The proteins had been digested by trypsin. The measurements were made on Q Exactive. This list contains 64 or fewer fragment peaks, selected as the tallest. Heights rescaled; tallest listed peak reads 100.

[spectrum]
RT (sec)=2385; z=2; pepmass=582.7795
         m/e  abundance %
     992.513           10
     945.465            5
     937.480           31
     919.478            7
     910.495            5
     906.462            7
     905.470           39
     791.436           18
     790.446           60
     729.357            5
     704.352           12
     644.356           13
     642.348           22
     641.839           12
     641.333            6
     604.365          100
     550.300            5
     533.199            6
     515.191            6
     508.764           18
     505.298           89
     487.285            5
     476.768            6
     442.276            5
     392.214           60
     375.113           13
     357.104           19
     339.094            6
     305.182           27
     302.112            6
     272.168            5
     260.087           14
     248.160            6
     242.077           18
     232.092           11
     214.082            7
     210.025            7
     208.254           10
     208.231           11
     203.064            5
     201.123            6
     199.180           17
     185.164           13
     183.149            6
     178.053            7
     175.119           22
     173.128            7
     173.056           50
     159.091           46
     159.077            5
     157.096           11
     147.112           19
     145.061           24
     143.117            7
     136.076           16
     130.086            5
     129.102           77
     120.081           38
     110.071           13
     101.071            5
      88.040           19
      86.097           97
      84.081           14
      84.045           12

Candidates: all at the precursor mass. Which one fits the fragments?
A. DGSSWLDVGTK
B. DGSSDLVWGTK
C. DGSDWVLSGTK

Answer: C
Matches (b and y ions) = 8 for A, 7 for B and 12 for C.

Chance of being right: 0.99
Annotation:
84.08 imm K-NH3
86.10 imm L/I
88.04 a1
129.10 y1-H2O
130.09 y1-NH3
145.06 a2
147.11 y1
159.08 int. GT
159.09 imm W
173.06 b2
173.13 int. LS-CO
201.12 int. LS
203.06 int. SD
232.09 a3
242.08 b3-H2O
248.16 y2
260.09 b3
302.11 int. DW
305.18 y3
357.10 b4-H2O
375.11 b4
392.21 y4
487.29 y5-H2O
505.30 y5
604.37 y6
790.45 y7
905.47 y8
992.51 y9